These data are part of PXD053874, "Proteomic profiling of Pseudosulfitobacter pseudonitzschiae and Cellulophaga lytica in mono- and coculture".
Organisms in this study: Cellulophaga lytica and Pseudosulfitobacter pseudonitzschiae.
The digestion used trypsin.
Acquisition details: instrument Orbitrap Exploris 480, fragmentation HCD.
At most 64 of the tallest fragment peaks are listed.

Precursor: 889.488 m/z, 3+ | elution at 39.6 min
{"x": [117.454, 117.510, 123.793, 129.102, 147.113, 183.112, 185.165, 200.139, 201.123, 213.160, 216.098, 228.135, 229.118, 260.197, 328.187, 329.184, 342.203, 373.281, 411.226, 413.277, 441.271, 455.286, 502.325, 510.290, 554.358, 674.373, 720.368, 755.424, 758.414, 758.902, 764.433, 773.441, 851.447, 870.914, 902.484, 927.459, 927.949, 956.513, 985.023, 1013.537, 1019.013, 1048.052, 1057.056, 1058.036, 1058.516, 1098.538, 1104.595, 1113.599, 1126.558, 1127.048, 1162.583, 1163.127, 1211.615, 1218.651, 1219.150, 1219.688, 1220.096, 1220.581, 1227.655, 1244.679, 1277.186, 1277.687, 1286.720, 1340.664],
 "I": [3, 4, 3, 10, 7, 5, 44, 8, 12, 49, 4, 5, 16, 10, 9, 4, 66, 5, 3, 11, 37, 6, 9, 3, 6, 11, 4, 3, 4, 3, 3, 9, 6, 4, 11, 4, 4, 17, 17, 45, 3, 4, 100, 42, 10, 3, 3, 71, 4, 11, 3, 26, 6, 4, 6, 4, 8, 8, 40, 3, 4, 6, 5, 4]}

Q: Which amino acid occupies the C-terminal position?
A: Lysine (K).

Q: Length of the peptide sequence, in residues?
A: Number of residues: 24.

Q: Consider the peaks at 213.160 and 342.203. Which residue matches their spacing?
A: The distance between the peaks is 129.043, which fits the residue mass of glutamate (E), 129.043.

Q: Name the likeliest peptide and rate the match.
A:
1. IVEVISGGPIWRDQTIEVGDEIIK	firm, 99%

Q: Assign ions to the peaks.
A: 147.113 is y1, 260.197 is y2, 373.281 is y3, 502.325 is y4, 674.373 is y6, 773.441 is y7, 902.484 is y8, 1244.679 is y11, 851.447 is y14²⁺, 956.513 is y16²⁺, 985.023 is y17²⁺, 1013.537 is y18²⁺, 1057.056 is y19²⁺, 1113.599 is y20²⁺, 1163.127 is y21²⁺, 1227.655 is y22²⁺, 1277.186 is y23²⁺, 213.160 is b2, 342.203 is b3, 441.271 is b4, 554.358 is b5, 755.424 is b8, 129.102 is y1-H2O, 1048.052 is y19-H2O²⁺, 1104.595 is y20-H2O²⁺, 1218.651 is y22-H2O²⁺, 185.165 is a2, 413.277 is a4, 183.112 is int(IS-H2O), 201.123 is int(IS), 229.118 is int(VE), 328.187 is int(VEV), 1219.150 is y22-H2O²⁺+i, 1277.687 is y23²⁺+i

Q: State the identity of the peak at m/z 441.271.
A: mz=441.271; ion=b4; description=the first 4 residues (IVEV), charge 1+

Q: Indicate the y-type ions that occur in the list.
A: y1, y2, y3, y4, y6, y7, y8, y11, y14, y16, y17, y18, y19, y20, y21, y22 and y23.

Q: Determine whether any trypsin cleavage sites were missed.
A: 1: after R12.